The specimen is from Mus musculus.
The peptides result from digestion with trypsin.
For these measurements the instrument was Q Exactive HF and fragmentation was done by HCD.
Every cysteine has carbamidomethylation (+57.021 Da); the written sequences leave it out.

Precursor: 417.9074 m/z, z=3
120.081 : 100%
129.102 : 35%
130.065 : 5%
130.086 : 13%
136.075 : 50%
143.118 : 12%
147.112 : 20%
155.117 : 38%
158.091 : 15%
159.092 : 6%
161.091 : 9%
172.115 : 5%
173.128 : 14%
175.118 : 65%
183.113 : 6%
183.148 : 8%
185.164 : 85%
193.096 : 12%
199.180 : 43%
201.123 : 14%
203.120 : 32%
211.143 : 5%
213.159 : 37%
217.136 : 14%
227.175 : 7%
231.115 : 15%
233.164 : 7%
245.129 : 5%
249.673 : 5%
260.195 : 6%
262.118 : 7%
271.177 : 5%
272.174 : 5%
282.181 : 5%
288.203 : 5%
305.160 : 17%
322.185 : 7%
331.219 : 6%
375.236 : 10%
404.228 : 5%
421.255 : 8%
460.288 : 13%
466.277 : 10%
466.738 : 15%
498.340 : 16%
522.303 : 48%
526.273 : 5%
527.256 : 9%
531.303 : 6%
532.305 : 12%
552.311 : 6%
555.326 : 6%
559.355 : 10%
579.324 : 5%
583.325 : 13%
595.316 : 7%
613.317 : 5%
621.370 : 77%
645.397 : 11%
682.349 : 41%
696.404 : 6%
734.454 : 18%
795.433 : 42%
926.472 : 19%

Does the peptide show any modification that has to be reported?
Nope.

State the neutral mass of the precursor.
1250.700 Da, which is the difference m/z − 1.00728 multiplied by 3.

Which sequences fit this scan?
LIVMLSEYKR
Reliability: confident

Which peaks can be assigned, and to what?
175.118: y1, 466.277: y3, 595.316: y4, 682.349: y5, 795.433: y6, 926.472: y7, 227.175: b2, 158.091: y1-NH3, 199.180: a2, 136.075: Imm-Y